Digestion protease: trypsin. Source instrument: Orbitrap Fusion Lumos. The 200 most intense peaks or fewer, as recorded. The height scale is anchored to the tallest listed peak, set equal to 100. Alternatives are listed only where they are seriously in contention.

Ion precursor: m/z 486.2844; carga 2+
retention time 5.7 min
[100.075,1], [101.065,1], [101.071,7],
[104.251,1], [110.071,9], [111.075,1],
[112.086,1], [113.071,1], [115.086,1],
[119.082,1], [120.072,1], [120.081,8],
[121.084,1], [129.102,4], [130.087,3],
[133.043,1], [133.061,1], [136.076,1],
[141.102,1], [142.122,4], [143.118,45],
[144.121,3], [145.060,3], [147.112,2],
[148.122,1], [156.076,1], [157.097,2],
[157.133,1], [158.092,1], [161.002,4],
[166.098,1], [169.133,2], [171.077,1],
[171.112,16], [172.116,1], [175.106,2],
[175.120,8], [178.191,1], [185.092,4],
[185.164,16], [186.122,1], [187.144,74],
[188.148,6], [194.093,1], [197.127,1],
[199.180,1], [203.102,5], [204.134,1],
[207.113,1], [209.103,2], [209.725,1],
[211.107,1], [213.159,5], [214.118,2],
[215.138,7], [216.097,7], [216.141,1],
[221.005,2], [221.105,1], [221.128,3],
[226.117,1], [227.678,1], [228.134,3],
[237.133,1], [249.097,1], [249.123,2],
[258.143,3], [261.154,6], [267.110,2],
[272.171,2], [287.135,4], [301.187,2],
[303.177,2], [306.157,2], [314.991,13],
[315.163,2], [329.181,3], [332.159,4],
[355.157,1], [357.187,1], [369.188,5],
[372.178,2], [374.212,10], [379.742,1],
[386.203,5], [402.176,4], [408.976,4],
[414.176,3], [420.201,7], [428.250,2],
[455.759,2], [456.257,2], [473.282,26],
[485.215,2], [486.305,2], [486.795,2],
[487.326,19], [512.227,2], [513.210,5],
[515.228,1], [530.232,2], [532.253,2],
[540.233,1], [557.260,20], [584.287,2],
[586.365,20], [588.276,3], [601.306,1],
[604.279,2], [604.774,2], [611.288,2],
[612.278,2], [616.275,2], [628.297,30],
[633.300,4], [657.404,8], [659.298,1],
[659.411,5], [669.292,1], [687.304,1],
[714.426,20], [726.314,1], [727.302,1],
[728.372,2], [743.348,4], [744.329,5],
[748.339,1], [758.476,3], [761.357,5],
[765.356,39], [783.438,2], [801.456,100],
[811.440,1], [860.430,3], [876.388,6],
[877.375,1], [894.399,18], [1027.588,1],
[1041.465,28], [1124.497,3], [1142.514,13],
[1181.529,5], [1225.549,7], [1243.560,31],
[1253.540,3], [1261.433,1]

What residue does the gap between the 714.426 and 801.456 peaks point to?
The spacing of 87.030 matches serine (S), whose residue mass is 87.032.

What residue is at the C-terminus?
R = arginine.

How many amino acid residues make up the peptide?
Residues: 10.

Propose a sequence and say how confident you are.
AVSGAIVAQR 99%

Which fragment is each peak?
175.12	y1
303.18	y2
374.21	y3
473.28	y4
586.37	y5
657.40	y6
714.43	y7
801.46	y8
171.11	b2
258.14	b3
315.16	b4
386.20	b5
158.09	y1-NH3
357.19	y3-NH3
456.26	y4-NH3
783.44	y8-H2O
143.12	a2
216.10	int. SGA
329.18	int. SGAI
101.07	Q immonium
112.09	R-NH3 immonium
144.12	a2 isotope
172.12	b2 isotope

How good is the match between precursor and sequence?
The error is -1.8 ppm relative to the theoretical m/z of 486.2853.

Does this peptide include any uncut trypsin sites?
There are none.

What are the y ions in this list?
y1, y2, y3, y4, y5, y6, y7 and y8.